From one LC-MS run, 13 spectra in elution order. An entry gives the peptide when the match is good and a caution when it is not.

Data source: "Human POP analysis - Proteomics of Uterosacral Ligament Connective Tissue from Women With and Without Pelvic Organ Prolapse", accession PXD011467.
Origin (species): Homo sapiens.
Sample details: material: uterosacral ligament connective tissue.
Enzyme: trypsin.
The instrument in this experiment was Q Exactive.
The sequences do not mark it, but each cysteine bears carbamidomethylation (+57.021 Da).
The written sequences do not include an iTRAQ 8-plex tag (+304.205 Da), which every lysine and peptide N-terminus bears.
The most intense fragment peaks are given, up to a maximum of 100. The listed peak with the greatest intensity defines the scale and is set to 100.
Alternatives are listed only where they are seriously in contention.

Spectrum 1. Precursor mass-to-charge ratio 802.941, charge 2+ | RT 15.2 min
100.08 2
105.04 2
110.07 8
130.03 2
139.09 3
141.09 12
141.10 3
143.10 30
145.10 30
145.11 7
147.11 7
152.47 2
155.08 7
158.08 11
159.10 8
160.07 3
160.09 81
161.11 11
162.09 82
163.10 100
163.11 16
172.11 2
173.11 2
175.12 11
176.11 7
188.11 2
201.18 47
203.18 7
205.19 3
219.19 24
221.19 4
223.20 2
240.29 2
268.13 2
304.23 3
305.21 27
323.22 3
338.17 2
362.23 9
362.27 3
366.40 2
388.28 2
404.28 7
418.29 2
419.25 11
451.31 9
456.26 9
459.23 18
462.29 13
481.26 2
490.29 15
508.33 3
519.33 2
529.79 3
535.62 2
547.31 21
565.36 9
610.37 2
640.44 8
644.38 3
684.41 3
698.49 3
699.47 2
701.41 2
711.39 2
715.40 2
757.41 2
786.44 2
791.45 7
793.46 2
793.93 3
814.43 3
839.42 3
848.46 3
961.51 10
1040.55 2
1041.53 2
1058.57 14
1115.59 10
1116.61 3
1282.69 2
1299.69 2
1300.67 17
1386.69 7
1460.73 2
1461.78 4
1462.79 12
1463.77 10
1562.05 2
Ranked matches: {"GGAGPP(ox)GPEGGK": "more likely than not, 75%"}
Assigned peaks: 305.21 [tag ion] | 362.23 [b1] | 419.25 [b2] | 451.31 [y1] | 462.29 [a3] | 481.26 [y7++] | 490.29 [b3] | 508.33 [y2] | 529.79 [y8++] | 547.31 [b4] | 565.36 [y3] | 757.41 [b6] | 786.44 [a7] | 791.45 [y5] | 793.93 [p-H2O++] | 814.43 [b7] | 848.46 [y6] | 961.51 [y7] | 1040.55 [y8-H2O] | 1041.53 [y8-NH3] | 1058.57 [y8] | 1115.59 [y9]

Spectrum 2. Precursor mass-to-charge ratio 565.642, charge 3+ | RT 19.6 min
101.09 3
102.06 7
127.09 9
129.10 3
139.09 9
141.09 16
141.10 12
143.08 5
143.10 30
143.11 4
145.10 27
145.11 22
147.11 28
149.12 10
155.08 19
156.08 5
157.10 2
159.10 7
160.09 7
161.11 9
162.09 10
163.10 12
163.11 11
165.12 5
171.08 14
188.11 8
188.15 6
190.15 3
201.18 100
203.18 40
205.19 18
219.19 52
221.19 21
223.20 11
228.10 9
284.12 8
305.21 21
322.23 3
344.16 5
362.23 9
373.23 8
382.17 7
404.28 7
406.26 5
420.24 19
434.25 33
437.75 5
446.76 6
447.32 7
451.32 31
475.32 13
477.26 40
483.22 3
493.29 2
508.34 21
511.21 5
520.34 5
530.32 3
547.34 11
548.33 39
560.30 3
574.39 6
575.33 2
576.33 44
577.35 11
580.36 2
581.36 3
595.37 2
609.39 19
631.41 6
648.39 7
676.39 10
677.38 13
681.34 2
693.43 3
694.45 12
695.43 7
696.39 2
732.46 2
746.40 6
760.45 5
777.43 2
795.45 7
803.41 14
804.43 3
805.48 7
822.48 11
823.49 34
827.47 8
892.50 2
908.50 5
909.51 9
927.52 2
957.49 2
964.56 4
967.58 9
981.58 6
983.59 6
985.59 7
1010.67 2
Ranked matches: {"DGVP(ox)GGPGETGK": "more likely than not, 75%"}
Assigned peaks: 102.06 [Imm-E] | 228.10 [int P(ox)GG] | 284.12 [int PGE] | 305.21 [tag ion] | 382.17 [int P(ox)GGPG] | 420.24 [b1] | 437.75 [y6-H2O++] | 446.76 [y6++] | 451.32 [y1] | 477.26 [b2] | 508.34 [y2] | 511.21 [int P(ox)GGPGE] | 548.33 [a3] | 560.30 [y9++] | 576.33 [b3] | 609.39 [y3] | 746.40 [b5] | 795.45 [y5] | 803.41 [b6] | 892.50 [y6] | 957.49 [b8]

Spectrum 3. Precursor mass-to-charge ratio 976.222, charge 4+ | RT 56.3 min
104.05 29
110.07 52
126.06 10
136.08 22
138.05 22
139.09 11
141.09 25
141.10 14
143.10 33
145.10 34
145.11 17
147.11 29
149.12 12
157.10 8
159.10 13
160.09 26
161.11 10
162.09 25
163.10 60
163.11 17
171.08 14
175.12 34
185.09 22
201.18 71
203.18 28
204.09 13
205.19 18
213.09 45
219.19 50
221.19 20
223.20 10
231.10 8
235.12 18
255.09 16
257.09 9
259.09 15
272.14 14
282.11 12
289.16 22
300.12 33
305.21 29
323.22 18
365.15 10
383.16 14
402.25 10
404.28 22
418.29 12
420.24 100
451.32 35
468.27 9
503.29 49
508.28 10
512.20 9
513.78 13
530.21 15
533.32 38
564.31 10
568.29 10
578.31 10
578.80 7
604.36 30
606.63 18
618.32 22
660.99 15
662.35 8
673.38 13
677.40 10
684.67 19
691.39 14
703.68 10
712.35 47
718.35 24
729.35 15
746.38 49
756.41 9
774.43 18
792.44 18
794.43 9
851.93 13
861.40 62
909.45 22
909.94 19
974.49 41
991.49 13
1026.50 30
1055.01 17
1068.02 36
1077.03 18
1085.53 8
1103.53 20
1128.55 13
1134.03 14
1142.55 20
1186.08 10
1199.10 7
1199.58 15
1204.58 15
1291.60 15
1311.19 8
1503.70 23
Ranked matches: {"DIASTPHELYRN(deam)DYATMLPDSTEIDQDTINR at M+2": "highly likely, 90%"}
Modifications: deamidation on N12 | Formula: C159[13C]7H259N44[15N]O61S | Intensity explained: 54% | Taxon: Homo sapiens | Order taken from the database: P6-H7, L9-R11, P19-D20
Assigned peaks: 104.05 [Imm-M] | 110.07 [Imm-H] | 136.08 [Imm-Y] | 175.12 [y1] | 185.09 [int PD-CO] | 213.09 [int PD] | 231.10 [int TE] | 235.12 [int PH] | 272.14 [y2-NH3] | 282.11 [int PDS-H2O] | 289.16 [y2] | 300.12 [int PDS] | 402.25 [y3] | 420.24 [b1] | 503.29 [y4] | 513.78 [b7++] | 530.21 [int PDSTE] | 533.32 [b2] | 568.29 [b12+++] | 578.31 [b8++] | 604.36 [b3] | 606.63 [b13+++] | 618.32 [y5] | 660.99 [b14+++] | 673.38 [b4-H2O] | 684.67 [b15+++] | 691.39 [b4] | 718.35 [b16+++] | 729.35 [y6-NH3] | 746.38 [y6] | 774.43 [b5-H2O] | 792.44 [b5] | 794.43 [b11++] | 851.93 [b12++] | 861.40 [y7] | 909.45 [b13++] | 974.49 [y8] | 1026.50 [b15++] | 1068.02 [b16-H2O++] | 1077.03 [b16++] | 1085.53 [y9-H2O] | 1103.53 [y9] | 1134.03 [b17-NH3++] | 1142.55 [b17++] | 1199.10 [b18++] | 1204.58 [y10] | 1291.60 [y11] | 1503.70 [y13]

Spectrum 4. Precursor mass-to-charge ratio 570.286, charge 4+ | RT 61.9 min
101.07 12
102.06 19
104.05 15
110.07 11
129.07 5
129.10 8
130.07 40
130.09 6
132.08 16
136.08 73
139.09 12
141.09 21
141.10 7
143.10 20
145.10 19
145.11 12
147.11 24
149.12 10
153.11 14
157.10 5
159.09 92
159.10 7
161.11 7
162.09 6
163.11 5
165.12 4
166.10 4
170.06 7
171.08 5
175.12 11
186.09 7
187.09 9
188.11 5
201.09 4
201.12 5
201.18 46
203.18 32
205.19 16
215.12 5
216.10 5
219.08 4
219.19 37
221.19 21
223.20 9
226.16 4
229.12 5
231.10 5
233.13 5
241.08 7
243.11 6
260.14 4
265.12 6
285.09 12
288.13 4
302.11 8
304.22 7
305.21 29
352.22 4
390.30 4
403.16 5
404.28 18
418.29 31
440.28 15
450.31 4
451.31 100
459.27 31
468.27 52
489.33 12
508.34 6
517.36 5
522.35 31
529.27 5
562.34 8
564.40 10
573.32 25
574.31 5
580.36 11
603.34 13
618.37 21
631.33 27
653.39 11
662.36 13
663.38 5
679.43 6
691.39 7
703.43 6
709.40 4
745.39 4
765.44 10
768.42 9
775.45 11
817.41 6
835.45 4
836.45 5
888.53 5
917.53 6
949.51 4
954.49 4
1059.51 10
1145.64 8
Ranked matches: {"YYWGGQYTWDMAK at M+1": "almost certain, 99%"}
Modifications: only the fixed ones | Formula: C94[13C]14H149N23[15N]2O27S | Intensity explained: 37% | Taxon: Homo sapiens | Order taken from the database: G4-Q6, Y7-T8
Assigned peaks: 101.07 [Imm-Q] | 104.05 [Imm-M] | 136.08 [Imm-Y] | 159.09 [Imm-W] | 226.16 [y1++] | 243.11 [int GGQ] | 305.21 [tag ion] | 440.28 [a1] | 451.31 [y1] | 468.27 [b1] | 522.35 [y2] | 603.34 [a2] | 631.33 [b2] | 653.39 [y3] | 768.42 [y4] | 817.41 [b3] | 954.49 [y5] | 1059.51 [b6]

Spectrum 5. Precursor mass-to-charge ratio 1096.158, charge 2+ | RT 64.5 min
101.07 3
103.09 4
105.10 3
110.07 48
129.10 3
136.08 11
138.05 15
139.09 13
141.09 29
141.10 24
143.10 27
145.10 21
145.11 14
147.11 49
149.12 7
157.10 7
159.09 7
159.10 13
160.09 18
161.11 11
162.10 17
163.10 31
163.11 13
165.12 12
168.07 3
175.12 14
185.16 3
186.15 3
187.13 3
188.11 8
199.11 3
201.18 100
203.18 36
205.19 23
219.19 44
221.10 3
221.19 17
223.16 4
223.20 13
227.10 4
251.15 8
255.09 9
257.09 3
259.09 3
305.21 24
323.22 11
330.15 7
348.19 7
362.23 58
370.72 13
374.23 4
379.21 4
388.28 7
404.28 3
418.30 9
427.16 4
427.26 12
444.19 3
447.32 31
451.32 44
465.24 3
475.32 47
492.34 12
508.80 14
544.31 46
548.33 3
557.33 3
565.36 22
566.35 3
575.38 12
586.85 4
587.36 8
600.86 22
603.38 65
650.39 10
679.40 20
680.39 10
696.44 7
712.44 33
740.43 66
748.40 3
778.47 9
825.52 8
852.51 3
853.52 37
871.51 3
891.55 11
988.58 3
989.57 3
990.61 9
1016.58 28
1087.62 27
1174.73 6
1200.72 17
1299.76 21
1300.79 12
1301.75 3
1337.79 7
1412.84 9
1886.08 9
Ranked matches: {"GLQHLYALVLVNNK at M+1": "almost certain, 99%"}
Modifications: only the fixed ones | Formula: C87[13C]14H168N26[15N]2O25 | Intensity explained: 47% | Taxon: Homo sapiens | Order taken from the database: none
Assigned peaks: 101.07 [Imm-Q] | 110.07 [Imm-H] | 136.08 [Imm-Y] | 223.16 [int HL-CO] | 251.15 [int HL] | 348.19 [int LYA] | 362.23 [b1] | 379.21 [int LQH] | 447.32 [a2] | 451.32 [y1] | 475.32 [b2] | 544.31 [b7++] | 548.33 [y2-NH3] | 565.36 [y2] | 575.38 [a3] | 600.86 [b8++] | 603.38 [b3] | 650.39 [b9++] | 679.40 [y3] | 712.44 [a4] | 740.43 [b4] | 778.47 [y4] | 853.52 [b5] | 891.55 [y5] | 988.58 [a6] | 990.61 [y6] | 1016.58 [b6] | 1087.62 [b7] | 1174.73 [y8] | 1200.72 [b8] | 1299.76 [b9] | 1337.79 [y9] | 1412.84 [b10]

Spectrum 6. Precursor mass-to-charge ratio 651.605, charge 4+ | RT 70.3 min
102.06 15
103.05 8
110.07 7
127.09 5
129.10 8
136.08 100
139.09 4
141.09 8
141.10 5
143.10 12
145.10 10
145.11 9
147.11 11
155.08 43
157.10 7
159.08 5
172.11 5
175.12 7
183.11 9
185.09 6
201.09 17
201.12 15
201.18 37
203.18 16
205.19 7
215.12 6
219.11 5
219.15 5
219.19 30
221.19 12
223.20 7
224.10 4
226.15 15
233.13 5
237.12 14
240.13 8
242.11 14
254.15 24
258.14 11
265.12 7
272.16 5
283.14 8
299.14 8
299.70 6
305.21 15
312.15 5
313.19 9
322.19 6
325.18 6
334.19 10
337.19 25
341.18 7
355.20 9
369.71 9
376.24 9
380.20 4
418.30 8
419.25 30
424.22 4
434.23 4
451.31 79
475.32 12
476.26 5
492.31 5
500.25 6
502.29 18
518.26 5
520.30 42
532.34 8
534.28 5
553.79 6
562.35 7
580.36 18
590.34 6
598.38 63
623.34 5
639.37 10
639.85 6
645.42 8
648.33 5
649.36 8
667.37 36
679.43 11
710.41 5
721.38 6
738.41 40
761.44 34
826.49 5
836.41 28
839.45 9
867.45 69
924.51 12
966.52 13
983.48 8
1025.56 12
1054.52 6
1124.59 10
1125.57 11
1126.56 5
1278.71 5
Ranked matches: {"NTFAEVTGLSPGVTYYFK at M+1": "almost certain, 99%"}
Modifications: only the fixed ones | Formula: C108[13C]14H184N26[15N]2O34 | Intensity explained: 63% | Taxon: Homo sapiens | Order taken from the database: T7-G8, L9-S10, P11-V13
Assigned peaks: 102.06 [Imm-E] | 127.09 [int PG-CO] | 129.10 [int GV-CO] | 136.08 [Imm-Y] | 155.08 [int PG] | 157.10 [int GV] | 159.08 [int TG] | 183.11 [int VT-H2O] | 185.09 [int SP] | 201.09 [int AE] | 201.12 [int VT] | 219.11 [int FA] | 224.10 [int SPG-H2O] | 237.12 [int TY-CO] | 240.13 [int VTG-H2O] | 242.11 [int SPG] | 254.15 [int PGV] | 258.14 [int VTG] | 265.12 [int TY] | 272.16 [int TGL] | 299.70 [y2++] | 305.21 [tag ion] | 341.18 [int SPGV] | 355.20 [int GLSP] | 419.25 [b1] | 451.31 [y1] | 492.31 [a2] | 502.29 [b2-H2O] | 518.26 [int PGVTY] | 520.30 [b2] | 598.38 [y2] | 639.37 [a3] | 639.85 [y8++] | 649.36 [b3-H2O] | 667.37 [b3] | 710.41 [a4] | 721.38 [b4-NH3] | 738.41 [b4] | 761.44 [y3] | 839.45 [a5] | 867.45 [b5] | 924.51 [y4] | 966.52 [b6] | 1025.56 [y5] | 1124.59 [b8]

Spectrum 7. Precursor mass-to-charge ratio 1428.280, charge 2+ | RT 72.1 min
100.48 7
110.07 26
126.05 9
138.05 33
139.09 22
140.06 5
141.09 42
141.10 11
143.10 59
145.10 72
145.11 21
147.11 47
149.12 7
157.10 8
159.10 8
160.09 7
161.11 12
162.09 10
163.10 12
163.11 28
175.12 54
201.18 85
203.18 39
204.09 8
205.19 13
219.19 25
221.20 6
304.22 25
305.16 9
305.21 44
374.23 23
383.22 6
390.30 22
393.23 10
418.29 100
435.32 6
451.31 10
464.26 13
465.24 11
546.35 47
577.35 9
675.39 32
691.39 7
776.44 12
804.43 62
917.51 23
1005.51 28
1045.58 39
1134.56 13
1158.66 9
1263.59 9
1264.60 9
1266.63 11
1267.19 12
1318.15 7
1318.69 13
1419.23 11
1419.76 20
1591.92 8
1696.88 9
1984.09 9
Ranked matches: {"LQEEIQLKEEAENNLAAFR at M+2": "almost certain, 99%"}
Modifications: only the fixed ones | Formula: C111[13C]14H205N33[15N]2O40 | Intensity explained: 37% | Taxon: Homo sapiens | Order taken from the database: A11-N13, A17-F18
Assigned peaks: 175.12 [y1] | 305.16 [y2-NH3] | 390.30 [a1] | 393.23 [y3] | 418.29 [b1] | 464.26 [y4] | 546.35 [b2] | 577.35 [y5] | 675.39 [b3] | 691.39 [y6] | 776.44 [a4] | 804.43 [b4] | 917.51 [b5] | 1005.51 [y9] | 1045.58 [b6] | 1134.56 [y10] | 1158.66 [b7] | 1263.59 [y11]

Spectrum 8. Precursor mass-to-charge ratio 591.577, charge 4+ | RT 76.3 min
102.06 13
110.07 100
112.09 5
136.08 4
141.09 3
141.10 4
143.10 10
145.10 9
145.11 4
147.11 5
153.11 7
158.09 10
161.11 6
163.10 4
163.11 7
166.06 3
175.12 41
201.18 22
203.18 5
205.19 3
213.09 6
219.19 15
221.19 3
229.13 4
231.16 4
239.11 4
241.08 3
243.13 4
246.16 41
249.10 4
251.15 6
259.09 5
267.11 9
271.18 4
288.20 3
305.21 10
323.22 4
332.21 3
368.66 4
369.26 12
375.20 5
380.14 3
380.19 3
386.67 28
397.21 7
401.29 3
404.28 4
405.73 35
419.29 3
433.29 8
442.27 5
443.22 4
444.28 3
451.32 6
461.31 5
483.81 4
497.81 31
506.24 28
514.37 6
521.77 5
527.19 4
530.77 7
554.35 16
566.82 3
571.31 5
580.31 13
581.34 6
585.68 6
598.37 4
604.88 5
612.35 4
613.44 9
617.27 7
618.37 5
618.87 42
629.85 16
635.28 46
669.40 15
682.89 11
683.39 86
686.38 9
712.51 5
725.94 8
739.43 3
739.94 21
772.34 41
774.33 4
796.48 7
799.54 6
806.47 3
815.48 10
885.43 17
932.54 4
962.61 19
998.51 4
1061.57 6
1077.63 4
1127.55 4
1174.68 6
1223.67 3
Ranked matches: {"KQELEEILHEMEAR": "highly likely, 90%"}
Modifications: only the fixed ones | Formula: C88[13C]14H171N27[15N]2O32S | Intensity explained: 60% | Order taken from the database: none
Assigned peaks: 102.06 [Imm-E] | 110.07 [Imm-H] | 112.09 [Imm-R-NH3] | 158.09 [y1-NH3] | 175.12 [y1] | 229.13 [y2-NH3] | 239.11 [int HE-CO] | 241.08 [int EE-H2O] | 243.13 [int EL] | 246.16 [y2] | 249.10 [int HE-H2O] | 251.15 [int LH] | 259.09 [int EE] | 267.11 [int HE] | 369.26 [b1++] | 375.20 [y3] | 380.19 [int LHE] | 386.67 [y6++] | 433.29 [b2++] | 443.22 [y7++] | 497.81 [b3++] | 506.24 [y4] | 527.19 [int HEME] | 554.35 [b4++] | 617.27 [y5-H2O] | 618.87 [b5++] | 635.28 [y5] | 683.39 [b6++] | 739.94 [b7++] | 772.34 [y6] | 796.48 [b8++] | 885.43 [y7] | 998.51 [y8] | 1127.55 [y9]

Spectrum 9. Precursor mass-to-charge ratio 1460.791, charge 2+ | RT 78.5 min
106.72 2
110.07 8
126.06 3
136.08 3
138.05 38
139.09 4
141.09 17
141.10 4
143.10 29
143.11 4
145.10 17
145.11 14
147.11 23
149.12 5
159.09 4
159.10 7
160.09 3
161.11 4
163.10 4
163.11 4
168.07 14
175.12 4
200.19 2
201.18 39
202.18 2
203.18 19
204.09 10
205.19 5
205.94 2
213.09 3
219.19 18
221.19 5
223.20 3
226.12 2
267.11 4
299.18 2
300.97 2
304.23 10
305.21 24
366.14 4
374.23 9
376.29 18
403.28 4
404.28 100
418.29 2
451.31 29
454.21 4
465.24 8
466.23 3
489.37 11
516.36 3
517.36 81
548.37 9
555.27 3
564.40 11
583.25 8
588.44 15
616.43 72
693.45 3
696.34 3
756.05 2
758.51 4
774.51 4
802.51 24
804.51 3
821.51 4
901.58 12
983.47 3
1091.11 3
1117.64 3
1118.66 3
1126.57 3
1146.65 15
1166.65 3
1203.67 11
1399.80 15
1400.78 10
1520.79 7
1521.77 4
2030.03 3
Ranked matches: {"VLVWVTDGGSSDPVGPPMQELK at M+1": "almost certain, 99%"}
Modifications: only the fixed ones | Formula: C117[13C]14H211N31[15N]2O39S | Intensity explained: 53% | Taxon: Homo sapiens | Order taken from the database: T6-D7, G8-D12, P13-V14, P16-M18
Assigned peaks: 159.09 [Imm-W] | 213.09 [int DP] | 305.21 [tag ion] | 376.29 [a1] | 404.28 [b1] | 451.31 [y1] | 454.21 [int PPMQ] | 489.37 [a2] | 517.36 [b2] | 564.40 [y2] | 583.25 [int PPMQE] | 588.44 [a3] | 616.43 [b3] | 693.45 [y3] | 802.51 [b4] | 821.51 [y4] | 901.58 [b5] | 1117.64 [b7] | 1146.65 [y7] | 1203.67 [y8] | 1399.80 [y10] | 1520.79 [b12]

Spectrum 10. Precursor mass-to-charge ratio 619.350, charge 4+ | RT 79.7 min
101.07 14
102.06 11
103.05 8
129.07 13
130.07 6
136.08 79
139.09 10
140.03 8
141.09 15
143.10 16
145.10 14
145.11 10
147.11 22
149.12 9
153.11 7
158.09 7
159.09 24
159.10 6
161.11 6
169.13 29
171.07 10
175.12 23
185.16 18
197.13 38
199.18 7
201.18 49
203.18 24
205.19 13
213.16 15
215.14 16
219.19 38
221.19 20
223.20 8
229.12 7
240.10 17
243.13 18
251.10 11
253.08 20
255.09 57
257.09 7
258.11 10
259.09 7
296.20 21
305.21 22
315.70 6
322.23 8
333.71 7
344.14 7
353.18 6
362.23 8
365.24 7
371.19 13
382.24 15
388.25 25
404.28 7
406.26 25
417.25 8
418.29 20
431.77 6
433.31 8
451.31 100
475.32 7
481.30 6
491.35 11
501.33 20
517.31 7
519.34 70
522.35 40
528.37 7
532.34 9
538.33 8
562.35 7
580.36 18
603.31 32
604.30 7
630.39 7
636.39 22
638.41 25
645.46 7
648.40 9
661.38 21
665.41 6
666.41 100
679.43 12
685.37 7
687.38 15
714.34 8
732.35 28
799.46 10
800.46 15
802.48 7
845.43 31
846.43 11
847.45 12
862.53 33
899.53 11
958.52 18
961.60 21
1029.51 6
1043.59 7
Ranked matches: {"TLFPVVLEQLDDYNAK at M+1": "almost certain, 98%"}
Modifications: only the fixed ones | Formula: C100[13C]14H181N25[15N]2O33 | Intensity explained: 40% | Taxon: Homo sapiens | Order taken from the database: P4-V5, L7-L10
Assigned peaks: 101.07 [Imm-Q] | 102.06 [Imm-E] | 136.08 [Imm-Y] | 296.20 [int PVV] | 305.21 [tag ion] | 344.14 [int LDD] | 353.18 [int LEQ-H2O] | 371.19 [int LEQ] | 406.26 [b1] | 433.31 [y1-H2O] | 451.31 [y1] | 491.35 [a2] | 501.33 [b2-H2O] | 519.34 [b2] | 522.35 [y2] | 636.39 [y3] | 638.41 [a3] | 648.40 [b3-H2O] | 666.41 [b3] | 799.46 [y4] | 800.46 [y4 iso1] | 847.45 [y12-NH3++] | 862.53 [b5] | 961.60 [b6] | 1029.51 [y6]

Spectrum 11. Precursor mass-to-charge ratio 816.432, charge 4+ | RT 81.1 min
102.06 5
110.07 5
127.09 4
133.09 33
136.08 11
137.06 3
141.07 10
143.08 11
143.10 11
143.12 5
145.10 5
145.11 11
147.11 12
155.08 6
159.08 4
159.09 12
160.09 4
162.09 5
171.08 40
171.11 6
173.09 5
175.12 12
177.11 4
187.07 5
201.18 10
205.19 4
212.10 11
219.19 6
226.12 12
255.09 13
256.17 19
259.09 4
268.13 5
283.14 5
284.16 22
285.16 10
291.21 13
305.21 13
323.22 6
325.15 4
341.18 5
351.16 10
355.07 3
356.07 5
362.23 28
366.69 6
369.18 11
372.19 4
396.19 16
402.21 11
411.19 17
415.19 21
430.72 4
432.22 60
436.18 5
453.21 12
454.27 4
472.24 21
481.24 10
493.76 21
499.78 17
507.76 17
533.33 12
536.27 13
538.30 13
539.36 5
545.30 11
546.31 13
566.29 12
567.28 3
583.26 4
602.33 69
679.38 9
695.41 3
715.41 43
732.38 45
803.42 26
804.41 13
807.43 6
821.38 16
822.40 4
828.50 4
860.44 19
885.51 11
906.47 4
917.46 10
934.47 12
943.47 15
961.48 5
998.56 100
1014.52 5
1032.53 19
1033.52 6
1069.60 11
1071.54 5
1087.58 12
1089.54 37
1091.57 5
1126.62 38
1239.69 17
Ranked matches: unknown

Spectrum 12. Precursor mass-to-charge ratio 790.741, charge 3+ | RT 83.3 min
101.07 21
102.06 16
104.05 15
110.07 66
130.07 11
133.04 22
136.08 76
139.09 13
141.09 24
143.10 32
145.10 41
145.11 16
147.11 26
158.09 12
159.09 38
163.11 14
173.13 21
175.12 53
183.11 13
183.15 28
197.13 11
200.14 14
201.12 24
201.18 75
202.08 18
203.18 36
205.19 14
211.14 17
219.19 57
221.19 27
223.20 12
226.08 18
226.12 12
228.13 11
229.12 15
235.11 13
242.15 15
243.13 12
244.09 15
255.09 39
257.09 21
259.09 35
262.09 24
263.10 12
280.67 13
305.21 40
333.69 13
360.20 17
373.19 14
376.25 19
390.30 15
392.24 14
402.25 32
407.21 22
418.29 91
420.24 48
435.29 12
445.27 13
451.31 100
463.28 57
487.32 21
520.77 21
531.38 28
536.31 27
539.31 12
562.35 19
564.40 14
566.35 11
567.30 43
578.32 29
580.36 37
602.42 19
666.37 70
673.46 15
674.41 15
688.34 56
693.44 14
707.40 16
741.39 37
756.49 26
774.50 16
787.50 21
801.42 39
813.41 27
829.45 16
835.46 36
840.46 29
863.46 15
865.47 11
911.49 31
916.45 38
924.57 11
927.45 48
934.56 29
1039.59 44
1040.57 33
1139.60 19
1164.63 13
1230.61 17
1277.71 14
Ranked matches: {"DFVM(ox)NLVNSLDIGNDNIR at M+1": "almost certain, 99%"}
Modifications: oxidation on M4 | Formula: C94[13C]7H165N28[15N]O34S | Intensity explained: 23% | Taxon: Homo sapiens | Order taken from the database: L6-V7, N8-L10, G13-D15, N16-I17
Assigned peaks: 104.05 [Imm-M] | 158.09 [y1-NH3] | 175.12 [y1] | 305.21 [tag ion] | 392.24 [a1] | 402.25 [y3] | 420.24 [b1] | 539.31 [a2] | 567.30 [b2] | 666.37 [b3] | 688.34 [y6] | 801.42 [y7] | 813.41 [b4] | 863.46 [b5-CH4SO] | 916.45 [y8] | 927.45 [b5] | 1139.60 [b7] | 1230.61 [y11]

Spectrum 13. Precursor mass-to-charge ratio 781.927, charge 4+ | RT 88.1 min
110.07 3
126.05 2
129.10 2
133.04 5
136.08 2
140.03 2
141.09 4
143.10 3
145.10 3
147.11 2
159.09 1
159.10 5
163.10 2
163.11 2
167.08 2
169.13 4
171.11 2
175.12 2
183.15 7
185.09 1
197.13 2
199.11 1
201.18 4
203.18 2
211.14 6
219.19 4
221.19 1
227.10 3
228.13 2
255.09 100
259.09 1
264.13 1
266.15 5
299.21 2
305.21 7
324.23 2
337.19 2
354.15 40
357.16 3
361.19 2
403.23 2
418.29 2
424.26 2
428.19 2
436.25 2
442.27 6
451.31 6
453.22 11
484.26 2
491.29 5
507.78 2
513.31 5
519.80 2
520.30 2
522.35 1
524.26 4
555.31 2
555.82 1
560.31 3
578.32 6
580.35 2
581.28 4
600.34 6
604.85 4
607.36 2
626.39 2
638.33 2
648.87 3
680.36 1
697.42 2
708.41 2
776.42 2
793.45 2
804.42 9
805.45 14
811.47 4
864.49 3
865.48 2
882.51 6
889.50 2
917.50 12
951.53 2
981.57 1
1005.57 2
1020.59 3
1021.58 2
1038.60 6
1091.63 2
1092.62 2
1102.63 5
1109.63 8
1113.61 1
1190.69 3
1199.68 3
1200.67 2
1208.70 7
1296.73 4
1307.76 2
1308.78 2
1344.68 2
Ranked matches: {"WSPELPVCAPIICPPPSIPTFATLR at M+1": "highly likely, 90%"}
Modifications: only the fixed ones | Formula: C138[13C]7H227N34[15N]O37S2 | Intensity explained: 22% | Taxon: Homo sapiens | Order taken from the database: P3-E4, P6-V7, C8-A9, P10-C13, S17-I18, F21-L24
Assigned peaks: 133.04 [Imm-C(cam)] | 159.09 [Imm-W] | 175.12 [y1] | 305.21 [tag ion] | 403.23 [y7++] | 491.29 [b1] | 560.31 [b2-H2O] | 578.32 [b2] | 600.34 [y11++] | 607.36 [y5] | 648.87 [y12++] | 708.41 [y6] | 776.42 [y14-H2O++] | 804.42 [b4] | 805.45 [y7] | 917.50 [b5] | 1005.57 [y9] | 1102.63 [y10] | 1113.61 [b7] | 1199.68 [y11] | 1296.73 [y12] | 1344.68 [b9]